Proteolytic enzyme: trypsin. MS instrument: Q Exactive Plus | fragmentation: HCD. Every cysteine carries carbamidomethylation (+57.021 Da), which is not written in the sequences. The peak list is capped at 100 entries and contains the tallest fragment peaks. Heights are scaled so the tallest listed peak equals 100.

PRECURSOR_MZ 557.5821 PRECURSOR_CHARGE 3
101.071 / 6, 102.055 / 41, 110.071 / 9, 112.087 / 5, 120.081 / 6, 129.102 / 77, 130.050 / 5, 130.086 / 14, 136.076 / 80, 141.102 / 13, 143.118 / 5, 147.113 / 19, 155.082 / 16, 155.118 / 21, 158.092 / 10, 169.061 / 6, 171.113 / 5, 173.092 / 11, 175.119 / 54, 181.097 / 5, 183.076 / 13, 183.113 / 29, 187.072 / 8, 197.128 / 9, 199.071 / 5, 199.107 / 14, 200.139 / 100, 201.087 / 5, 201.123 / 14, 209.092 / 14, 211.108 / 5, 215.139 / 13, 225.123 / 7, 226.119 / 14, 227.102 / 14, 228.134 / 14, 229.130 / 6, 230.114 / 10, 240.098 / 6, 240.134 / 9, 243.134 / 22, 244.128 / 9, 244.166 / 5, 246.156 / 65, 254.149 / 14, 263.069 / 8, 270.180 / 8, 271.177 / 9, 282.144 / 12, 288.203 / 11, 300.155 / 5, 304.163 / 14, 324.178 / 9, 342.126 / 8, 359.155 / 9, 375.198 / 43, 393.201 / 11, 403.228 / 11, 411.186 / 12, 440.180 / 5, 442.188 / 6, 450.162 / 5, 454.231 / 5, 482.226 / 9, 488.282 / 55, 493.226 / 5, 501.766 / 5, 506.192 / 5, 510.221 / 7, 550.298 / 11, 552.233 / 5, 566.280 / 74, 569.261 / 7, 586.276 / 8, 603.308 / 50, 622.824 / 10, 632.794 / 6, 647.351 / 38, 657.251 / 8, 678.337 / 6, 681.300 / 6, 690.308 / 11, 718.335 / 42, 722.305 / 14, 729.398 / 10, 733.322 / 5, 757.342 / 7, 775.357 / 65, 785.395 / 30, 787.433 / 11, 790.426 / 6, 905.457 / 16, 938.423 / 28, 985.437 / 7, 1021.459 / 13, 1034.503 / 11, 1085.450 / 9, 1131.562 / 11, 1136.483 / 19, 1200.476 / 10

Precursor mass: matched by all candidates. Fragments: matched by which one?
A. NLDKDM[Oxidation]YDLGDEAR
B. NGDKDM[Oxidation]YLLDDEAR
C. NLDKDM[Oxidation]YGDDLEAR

Option C. In terms of matched b and y ions, the counts are 11 for A, 4 for B and 14 for C.

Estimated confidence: secure
Peaks accounted for: 102.055 immonium E, 112.087 immonium R-NH3, 136.076 immonium Y, 158.092 y1-NH3+, 173.092 int(EA-CO), 175.119 y1+, 183.076 int(EA-H2O), 200.139 a2+, 201.087 int(EA), 211.108 b2-NH3+, 215.139 int(LE-CO), 225.123 int(LE-H2O), 228.134 b2+, 229.130 y2-NH3+, 243.134 int(LE), 244.128 int(DK), 246.156 y2+, 263.069 int(DM[Oxidation]), 359.155 int(DKD), 375.198 y3+, 440.180 b7-NH3++, 454.231 b4-NH3+, 488.282 y4+, 506.192 int(DKDM[Oxidation]), 569.261 b5-NH3+, 586.276 b5+, 603.308 y5+, 690.308 y12-CH4SO++, 718.335 y6+, 722.305 y12++, 733.322 b6+, 757.342 y7-H2O+, 775.357 y7+, 938.423 y8+, 1021.459 y9-CH4SO+, 1085.450 y9+, 1136.483 y10-CH4SO+, 1200.476 y10+
Probably mixed in: EGLELPEDEEEKKK/3 at m/z 558.28, with 147.113 y1+, 187.072 b2+, 300.155 b3+, 790.426 y6+, 905.457 y7+, 1034.503 y8+